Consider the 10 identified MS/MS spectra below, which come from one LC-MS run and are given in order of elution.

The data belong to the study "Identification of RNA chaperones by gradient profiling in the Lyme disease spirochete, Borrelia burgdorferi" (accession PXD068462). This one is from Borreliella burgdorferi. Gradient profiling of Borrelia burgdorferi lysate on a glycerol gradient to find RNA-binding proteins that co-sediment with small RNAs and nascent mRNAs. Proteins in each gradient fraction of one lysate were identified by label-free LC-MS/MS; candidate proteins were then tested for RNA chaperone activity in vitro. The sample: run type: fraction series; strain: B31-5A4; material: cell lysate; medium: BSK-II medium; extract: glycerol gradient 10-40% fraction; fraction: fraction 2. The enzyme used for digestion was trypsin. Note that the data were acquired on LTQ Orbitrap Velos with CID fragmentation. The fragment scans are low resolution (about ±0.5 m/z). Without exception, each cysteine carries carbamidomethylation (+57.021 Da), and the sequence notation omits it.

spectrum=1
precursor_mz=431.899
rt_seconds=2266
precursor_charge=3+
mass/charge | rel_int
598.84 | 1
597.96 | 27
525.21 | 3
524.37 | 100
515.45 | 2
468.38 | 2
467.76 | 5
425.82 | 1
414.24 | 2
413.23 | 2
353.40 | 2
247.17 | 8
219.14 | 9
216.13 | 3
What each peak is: 524.37 [y10(2+)] | 597.96 [y11(2+)] | 219.14 [a2] | 247.17 [b2] | 467.76 [y9(2+)]
ID: VFLNDTAGSNKK
Reliability: 0.90
Precursor neutral mass: 1292.675 Da

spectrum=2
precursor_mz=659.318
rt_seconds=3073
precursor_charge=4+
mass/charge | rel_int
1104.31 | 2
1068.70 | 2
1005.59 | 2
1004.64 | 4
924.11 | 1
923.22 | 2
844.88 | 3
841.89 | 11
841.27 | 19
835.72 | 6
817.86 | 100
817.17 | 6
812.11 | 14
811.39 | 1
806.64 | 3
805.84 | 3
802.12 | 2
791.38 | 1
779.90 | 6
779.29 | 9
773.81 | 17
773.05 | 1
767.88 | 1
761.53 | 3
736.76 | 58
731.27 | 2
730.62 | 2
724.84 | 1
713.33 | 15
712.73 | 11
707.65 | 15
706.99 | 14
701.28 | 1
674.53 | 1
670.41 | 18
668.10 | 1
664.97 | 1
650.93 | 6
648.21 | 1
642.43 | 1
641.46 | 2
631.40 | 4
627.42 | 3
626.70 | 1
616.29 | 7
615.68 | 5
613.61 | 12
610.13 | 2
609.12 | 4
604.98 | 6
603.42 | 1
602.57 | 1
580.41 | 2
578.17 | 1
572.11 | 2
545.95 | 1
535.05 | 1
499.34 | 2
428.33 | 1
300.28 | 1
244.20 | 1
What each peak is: 817.86 [y21(3+)] | 736.76 [y13(2+) or y19(3+)] | 841.27 [y22(3+)] | 670.41 [y17(3+)] | 712.73 [y18(3+)] | 779.29 [y20(3+)] | 650.93 [b11(2+)] | 1004.64 [y17(2+)] | 627.42 [b6] | 761.53 [y7] | 923.22 [y16(2+)] | 802.12 [y14(2+)]
ID: IADQAQYNQMHMLSNKSASQNVR
Reliability: 0.99
Precursor neutral mass: 2633.243 Da

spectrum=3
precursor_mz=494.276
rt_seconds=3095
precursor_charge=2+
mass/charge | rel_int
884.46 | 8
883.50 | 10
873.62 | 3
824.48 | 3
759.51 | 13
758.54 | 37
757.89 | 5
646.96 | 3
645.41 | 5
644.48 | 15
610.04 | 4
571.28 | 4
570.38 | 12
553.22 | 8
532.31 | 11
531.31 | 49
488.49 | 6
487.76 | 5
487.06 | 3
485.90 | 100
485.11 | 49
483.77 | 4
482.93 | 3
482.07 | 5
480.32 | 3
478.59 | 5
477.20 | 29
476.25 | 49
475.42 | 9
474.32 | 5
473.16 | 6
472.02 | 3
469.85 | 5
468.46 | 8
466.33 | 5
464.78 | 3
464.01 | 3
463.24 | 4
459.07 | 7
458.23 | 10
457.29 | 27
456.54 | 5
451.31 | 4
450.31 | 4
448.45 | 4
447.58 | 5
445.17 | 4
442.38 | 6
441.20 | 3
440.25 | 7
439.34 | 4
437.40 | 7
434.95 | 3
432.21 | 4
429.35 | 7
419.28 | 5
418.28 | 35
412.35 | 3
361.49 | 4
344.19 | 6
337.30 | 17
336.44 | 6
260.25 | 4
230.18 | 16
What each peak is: 531.31 [y5] | 485.11 [precursor-H2O(2+)] | 758.54 [y7] | 418.28 [y4] | 457.29 [b4] | 230.18 [b2] | 644.48 [y6] | 759.51 [y7+i] | 570.38 [b5] | 532.31 [y5+i] | 458.23 [b4+i] | 553.22 [b5-NH3] | 440.25 [b4-NH3] | 344.19 [b3] | 645.41 [y6+i] | 419.28 [y4+i] | 260.25 [y2] | 439.34 [b4-H2O] | 571.28 [b5+i] | 873.62 [y8] | 824.48 [b8-NH3]
ID: NDNIIGTIK
Reliability: 0.99
Precursor neutral mass: 986.537 Da

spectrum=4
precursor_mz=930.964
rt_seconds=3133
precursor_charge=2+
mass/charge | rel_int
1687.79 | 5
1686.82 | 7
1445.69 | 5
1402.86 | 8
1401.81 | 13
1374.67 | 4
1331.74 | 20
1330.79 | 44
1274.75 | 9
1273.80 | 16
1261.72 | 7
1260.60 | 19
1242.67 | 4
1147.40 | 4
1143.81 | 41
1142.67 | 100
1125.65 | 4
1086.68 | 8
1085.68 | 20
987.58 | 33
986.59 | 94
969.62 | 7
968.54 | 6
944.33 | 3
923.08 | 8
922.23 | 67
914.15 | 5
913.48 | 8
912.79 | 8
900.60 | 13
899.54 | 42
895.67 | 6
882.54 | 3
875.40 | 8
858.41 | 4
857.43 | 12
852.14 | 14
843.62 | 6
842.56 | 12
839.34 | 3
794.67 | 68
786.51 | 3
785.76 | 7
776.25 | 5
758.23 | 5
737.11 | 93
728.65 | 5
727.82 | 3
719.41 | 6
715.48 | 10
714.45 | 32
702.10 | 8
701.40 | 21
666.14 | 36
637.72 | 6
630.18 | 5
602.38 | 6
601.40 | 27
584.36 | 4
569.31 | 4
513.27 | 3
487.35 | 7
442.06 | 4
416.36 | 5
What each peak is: 1142.67 [y11] | 986.59 [y9] | 737.11 [y15(2+)] | 794.67 [y16(2+)] | 922.23 [precursor-H2O(2+)] | 1330.79 [y13] | 899.54 [y8] | 1143.81 [y11+i] | 666.14 [y13(2+)] | 987.58 [y9+i] | 714.45 [y6] | 601.40 [y5] | 701.40 [y14(2+) or b8-H2O] | 1085.68 [y10] | 1331.74 [y13+i] | 1260.60 [b14] | 1273.80 [y12] | 852.14 [y17(2+)] | 900.60 [y8+i] | 1401.81 [y14] | 857.43 [b10-H2O] | 842.56 [y7] | 715.48 [y6+i] | 1274.75 [y12+i] | 875.40 [b10] | 1086.68 [y10+i] | 1402.86 [y14+i] | 487.35 [y4] | 1686.82 [b18] | 1261.72 [b14+i] | 969.62 [y9-NH3] | 843.62 [y7+i] | 968.54 [y9-H2O] | 602.38 [y5+i] | 719.41 [b8] | 895.67 [y18(2+)] | 776.25 [b9] | 1445.69 [b16] | 758.23 [b9-H2O] | 416.36 [y3] | 1687.79 [b18+i] | 1242.67 [b14-H2O] | 1374.67 [b15] | 442.06 [b5-H2O] | 1147.40 [b13] | 1125.65 [y11-NH3] | 584.36 [y5-NH3] | 513.27 [b6-H2O] | 882.54 [y8-NH3] | 944.33 [b11-H2O]
ID: ASDDAAGMGVSGKINAQIR
Reliability: 0.99
Precursor neutral mass: 1859.913 Da

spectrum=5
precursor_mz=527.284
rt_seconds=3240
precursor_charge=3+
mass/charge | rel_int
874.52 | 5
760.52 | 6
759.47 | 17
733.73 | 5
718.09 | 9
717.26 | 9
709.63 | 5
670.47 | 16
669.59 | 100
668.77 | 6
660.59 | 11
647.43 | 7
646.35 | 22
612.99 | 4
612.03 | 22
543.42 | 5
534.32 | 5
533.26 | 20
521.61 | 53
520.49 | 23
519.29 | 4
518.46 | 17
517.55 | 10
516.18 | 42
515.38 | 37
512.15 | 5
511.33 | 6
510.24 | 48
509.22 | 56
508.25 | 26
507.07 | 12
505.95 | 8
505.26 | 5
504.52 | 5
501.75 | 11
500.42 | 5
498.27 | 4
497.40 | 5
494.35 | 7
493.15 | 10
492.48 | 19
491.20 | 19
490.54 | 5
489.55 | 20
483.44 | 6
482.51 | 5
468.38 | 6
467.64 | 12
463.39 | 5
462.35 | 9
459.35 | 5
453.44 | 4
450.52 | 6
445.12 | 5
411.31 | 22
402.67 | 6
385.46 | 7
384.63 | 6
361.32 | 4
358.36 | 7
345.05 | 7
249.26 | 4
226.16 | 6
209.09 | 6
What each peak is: 669.59 [y12(2+)] | 521.61 [precursor-H2O(3+)] | 646.35 [y6] | 612.03 [y11(2+)] | 411.31 [b7(2+)] | 489.55 [y13(3+)] | 533.26 [y5] | 759.47 [y7] | 467.64 [b8(2+)] | 462.35 [y4] | 717.26 [b13(2+)] | 358.36 [b3] | 647.43 [y6+i] | 760.52 [y7+i] | 226.16 [b2-NH3] | 534.32 [y5+i] | 874.52 [y8] | 543.42 [b5] | 361.32 [y3]
ID: NKDGKYDLIATVDK
Reliability: 0.99
Precursor neutral mass: 1578.830 Da

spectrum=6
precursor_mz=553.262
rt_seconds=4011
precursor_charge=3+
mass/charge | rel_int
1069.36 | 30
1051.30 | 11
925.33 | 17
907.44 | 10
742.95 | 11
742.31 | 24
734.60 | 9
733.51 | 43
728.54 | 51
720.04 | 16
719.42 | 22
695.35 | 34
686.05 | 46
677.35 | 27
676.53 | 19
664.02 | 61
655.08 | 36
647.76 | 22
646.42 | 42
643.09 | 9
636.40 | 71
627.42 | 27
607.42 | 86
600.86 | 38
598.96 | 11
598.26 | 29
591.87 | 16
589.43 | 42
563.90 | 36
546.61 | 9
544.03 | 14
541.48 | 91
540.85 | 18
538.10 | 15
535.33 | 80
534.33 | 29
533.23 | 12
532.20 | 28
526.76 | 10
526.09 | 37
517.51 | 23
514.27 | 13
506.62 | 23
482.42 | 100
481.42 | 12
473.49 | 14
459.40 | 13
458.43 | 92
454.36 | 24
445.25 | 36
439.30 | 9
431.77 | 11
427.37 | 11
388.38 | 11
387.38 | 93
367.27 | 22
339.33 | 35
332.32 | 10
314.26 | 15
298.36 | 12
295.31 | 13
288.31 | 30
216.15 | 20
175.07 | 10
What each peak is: 482.42 [y9(2+)] | 387.38 [y3] | 458.43 [y4] | 607.42 [y11(2+)] | 535.33 [b10(2+)] | 636.40 [b12(2+)] | 664.02 [y12(2+)] | 728.54 [y13(2+)] | 686.05 [b13(2+)] | 733.51 [y7] | 589.43 [y5] | 646.42 [y6] | 600.86 [b11(2+)] | 445.25 [b4] | 563.90 [y10(2+)] | 695.35 [b6] | 288.31 [y2] | 532.20 [b5] | 627.42 [b12-H2O(2+)] | 454.36 [b8-H2O(2+)] | 742.31 [b14(2+)] | 367.27 [y7(2+)] | 591.87 [b11-H2O(2+)] | 473.49 [y9-H2O(2+)] | 295.31 [y5(2+)] | 514.27 [b5-H2O] | 459.40 [y4+i] | 533.23 [b5+i] | 388.38 [y3+i] | 431.77 [y8(2+)] | 175.07 [y1 or a2] | 332.32 [b3] | 907.44 [b8-H2O] | 734.60 [y7+i]
ID: DSELSYTESGMAVLR
Reliability: 0.99
Precursor neutral mass: 1656.764 Da

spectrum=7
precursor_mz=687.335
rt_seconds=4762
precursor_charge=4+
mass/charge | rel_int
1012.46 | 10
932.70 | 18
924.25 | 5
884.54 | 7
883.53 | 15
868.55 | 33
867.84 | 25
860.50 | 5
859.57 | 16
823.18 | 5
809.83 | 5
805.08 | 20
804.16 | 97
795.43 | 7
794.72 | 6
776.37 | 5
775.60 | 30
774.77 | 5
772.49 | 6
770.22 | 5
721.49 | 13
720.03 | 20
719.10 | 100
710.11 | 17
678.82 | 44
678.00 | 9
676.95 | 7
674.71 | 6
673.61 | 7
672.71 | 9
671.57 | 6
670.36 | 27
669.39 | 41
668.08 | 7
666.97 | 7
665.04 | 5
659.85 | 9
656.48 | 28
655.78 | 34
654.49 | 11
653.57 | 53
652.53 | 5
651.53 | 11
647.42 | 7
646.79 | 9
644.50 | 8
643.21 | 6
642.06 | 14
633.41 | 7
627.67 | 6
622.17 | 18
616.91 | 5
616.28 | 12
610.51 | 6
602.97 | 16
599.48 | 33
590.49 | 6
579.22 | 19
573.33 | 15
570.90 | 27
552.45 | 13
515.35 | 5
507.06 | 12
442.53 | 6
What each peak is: 719.10 [y12(2+)] | 804.16 [y14(2+)] | 653.57 [y11(2+)] | 678.82 [y18(3+)] | 655.78 [b12(2+)] | 599.48 [b11(2+)] | 775.60 [y13(2+)] | 570.90 [b10(2+)] | 867.84 [y15(2+)] | 579.22 [y15(3+)] | 622.17 [y16(3+)] | 932.70 [y16(2+)] | 602.97 [y10(2+)] | 883.53 [b8] | 721.49 [b13(2+)] | 552.45 [y9(2+)] | 616.28 [y5-NH3 or y16-H2O(3+)] | 507.06 [b9(2+)] | 1012.46 [b9] | 659.85 [y17(3+)] | 646.79 [b12-H2O(2+)] | 884.54 [b8+i] | 633.41 [y5]
ID: VLHESFGIEQGLMTTVHAYTNDQR
Reliability: 0.99
Precursor neutral mass: 2745.311 Da

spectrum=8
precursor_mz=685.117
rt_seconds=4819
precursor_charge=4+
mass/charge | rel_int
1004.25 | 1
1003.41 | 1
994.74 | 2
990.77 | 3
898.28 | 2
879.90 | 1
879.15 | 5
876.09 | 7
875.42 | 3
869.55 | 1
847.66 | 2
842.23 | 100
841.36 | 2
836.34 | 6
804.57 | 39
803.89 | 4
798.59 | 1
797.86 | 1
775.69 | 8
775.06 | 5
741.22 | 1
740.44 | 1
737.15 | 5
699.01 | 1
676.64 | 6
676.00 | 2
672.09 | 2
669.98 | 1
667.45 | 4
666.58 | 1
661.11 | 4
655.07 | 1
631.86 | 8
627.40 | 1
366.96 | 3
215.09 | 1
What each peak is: 842.23 [y23(3+)] | 804.57 [y22(3+)] | 990.77 [y18(2+)] | 366.96 [y7(2+)]
ID: LTISDDLGQTTLEVFKEDGKTLVSK
Reliability: 0.90
Precursor neutral mass: 2736.439 Da

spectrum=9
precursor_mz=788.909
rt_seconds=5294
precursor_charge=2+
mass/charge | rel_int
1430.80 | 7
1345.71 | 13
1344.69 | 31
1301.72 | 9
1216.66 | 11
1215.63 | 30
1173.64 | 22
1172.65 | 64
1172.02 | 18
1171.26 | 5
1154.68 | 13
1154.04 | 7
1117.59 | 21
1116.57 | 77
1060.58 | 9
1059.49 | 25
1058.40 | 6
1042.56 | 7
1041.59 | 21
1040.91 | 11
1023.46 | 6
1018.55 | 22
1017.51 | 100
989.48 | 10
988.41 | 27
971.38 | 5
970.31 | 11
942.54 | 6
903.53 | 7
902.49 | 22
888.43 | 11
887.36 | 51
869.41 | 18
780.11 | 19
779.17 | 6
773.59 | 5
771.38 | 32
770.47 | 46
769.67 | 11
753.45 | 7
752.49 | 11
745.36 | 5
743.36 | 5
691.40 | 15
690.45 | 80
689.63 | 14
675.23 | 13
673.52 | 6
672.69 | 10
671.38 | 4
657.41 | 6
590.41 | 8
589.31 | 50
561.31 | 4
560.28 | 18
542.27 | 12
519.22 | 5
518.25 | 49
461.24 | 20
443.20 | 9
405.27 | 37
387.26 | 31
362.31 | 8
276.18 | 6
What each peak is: 1017.51 [y9] | 690.45 [y6] | 1116.57 [y10] | 1172.65 [b11] | 887.36 [b8] | 589.31 [y5] | 518.25 [y4] | 405.27 [y3] | 1344.69 [y12] | 1215.63 [y11] | 988.41 [b9] | 1059.49 [b10] | 1018.55 [y9+i] | 902.49 [y8] | 1173.64 [b11+i] | 1117.59 [y10+i] | 1041.59 [b10-H2O] | 461.24 [b4] | 780.11 [precursor-H2O(2+)] | 869.41 [b8-H2O] | 560.28 [b5] | 691.40 [y6+i] | 1154.68 [b11-H2O] | 675.23 [b6] | 1345.71 [y12+i] | 542.27 [b5-H2O] | 888.43 [b8+i] | 1216.66 [y11+i] | 989.48 [b9+i] | 1301.72 [b12] | 1060.58 [b10+i] | 443.20 [b4-H2O] | 590.41 [y5+i] | 362.31 [b3] | 903.53 [y8+i] | 1430.80 [b13] | 1042.56 [b10-H2O+i] | 276.18 [y2] | 657.41 [b6-H2O] | 519.22 [y4+i] | 561.31 [b5+i]
ID: TMEVVDLVTAIEEK
Reliability: 0.99
Precursor neutral mass: 1575.803 Da

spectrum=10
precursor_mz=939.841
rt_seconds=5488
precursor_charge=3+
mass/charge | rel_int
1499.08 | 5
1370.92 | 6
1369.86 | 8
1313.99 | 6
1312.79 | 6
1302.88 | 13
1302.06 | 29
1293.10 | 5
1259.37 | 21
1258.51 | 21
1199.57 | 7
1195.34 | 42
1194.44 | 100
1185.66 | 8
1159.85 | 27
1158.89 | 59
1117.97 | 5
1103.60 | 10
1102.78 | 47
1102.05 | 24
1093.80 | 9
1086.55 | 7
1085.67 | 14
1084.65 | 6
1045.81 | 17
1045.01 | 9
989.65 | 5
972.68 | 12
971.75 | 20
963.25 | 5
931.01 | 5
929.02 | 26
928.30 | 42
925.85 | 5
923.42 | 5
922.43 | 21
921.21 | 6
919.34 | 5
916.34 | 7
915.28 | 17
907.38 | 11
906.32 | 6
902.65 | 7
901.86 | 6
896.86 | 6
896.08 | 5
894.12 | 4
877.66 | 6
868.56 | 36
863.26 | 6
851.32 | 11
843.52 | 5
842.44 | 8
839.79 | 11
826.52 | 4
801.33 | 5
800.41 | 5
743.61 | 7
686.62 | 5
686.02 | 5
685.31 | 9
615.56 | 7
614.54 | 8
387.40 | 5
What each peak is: 1194.44 [y21(2+)] | 1158.89 [y20(2+)] | 1102.78 [b20(2+)] | 868.56 [y23(3+)] | 1302.06 [y23(2+)] | 1102.05 [y19(2+)] | 1258.51 [y22(2+)] | 971.75 [y17(2+) or y8] | 915.28 [y16(2+) or b17-H2O(2+)] | 1085.67 [y9] | 851.32 [y15(2+)] | 1045.01 [y18(2+)] | 685.31 [y12(2+)] | 842.44 [y7] | 1369.86 [y12] | 614.54 [y5] | 1086.55 [y9+i] | 743.61 [y6] | 1370.92 [y12+i] | 1312.79 [y11] | 989.65 [b9] | 800.41 [y14(2+)] | 387.40 [y3] | 843.52 [y7+i]
ID: NTSKAINFIQTTEGNLNEVEKVLVR
Reliability: 0.99
Precursor neutral mass: 2816.501 Da